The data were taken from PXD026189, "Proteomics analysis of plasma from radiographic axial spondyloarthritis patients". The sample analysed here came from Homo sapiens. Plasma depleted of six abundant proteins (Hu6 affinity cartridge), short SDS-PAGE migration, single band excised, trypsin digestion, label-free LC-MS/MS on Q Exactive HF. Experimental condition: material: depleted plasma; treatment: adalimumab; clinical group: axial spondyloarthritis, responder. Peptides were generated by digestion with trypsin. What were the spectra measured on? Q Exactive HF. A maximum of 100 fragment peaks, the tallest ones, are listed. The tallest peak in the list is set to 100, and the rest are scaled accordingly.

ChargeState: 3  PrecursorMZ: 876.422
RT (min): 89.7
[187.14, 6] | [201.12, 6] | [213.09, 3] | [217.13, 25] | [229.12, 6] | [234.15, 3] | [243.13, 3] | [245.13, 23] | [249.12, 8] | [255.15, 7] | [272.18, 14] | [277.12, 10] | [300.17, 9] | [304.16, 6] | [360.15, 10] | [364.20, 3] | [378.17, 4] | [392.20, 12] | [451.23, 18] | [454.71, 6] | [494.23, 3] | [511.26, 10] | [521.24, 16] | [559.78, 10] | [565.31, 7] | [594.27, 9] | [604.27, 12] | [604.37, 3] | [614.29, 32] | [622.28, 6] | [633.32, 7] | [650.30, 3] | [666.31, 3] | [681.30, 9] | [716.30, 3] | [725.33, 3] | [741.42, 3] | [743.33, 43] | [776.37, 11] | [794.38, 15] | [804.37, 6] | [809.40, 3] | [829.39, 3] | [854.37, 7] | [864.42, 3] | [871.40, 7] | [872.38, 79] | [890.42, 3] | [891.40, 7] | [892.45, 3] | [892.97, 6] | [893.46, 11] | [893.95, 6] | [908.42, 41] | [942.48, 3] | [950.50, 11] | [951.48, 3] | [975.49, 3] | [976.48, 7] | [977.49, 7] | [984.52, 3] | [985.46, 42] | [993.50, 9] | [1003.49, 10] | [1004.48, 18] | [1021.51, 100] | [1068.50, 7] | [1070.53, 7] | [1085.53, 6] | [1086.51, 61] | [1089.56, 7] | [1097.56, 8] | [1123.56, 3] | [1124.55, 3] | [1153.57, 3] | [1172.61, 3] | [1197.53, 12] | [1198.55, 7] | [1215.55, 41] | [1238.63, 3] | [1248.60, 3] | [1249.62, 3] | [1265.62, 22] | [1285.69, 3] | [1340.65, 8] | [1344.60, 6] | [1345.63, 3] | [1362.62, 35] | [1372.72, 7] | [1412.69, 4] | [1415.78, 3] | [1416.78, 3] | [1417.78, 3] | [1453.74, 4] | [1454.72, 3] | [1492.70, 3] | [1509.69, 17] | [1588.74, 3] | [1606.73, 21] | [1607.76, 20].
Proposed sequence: NQDVHSINLPFFETLQ[+0.9840]EYFER 0.99
Organism: Homo sapiens
Observed mass: 2626.244 Da
Fragment ions: 304.16 = y2, 451.23 = y3, 614.29 = y4, 743.33 = y5, 872.38 = y6, 985.46 = y7, 1086.51 = y8, 1215.55 = y9, 1362.62 = y10, 1509.69 = y11, 1606.73 = y12, 594.27 = b5, 681.30 = b6, 794.38 = b7, 908.42 = b8, 454.71 = b8²⁺, 1021.51 = b9, 511.26 = b9²⁺, 559.78 = b10²⁺, 1265.62 = b11, 633.32 = b11²⁺, 1412.69 = b12, 725.33 = y5-H2O, 854.37 = y6-H2O, 1068.50 = y8-H2O, 1197.53 = y9-H2O, 1344.60 = y10-H2O, 1588.74 = y12-H2O, 776.37 = b7-H2O, 1003.49 = b9-H2O, 1004.48 = b9-NH3, 1248.60 = b11-NH3, 201.12 = int. SI, 217.13 = int. PF-CO, 243.13 = int. LQ[+0.9840], 245.13 = int. PF, 249.12 = int. FE-CO, 277.12 = int. FE, 360.15 = int. FET-H2O, 378.17 = int. FET, 392.20 = int. PFF, 521.24 = int. PFFE, 622.28 = int. PFFET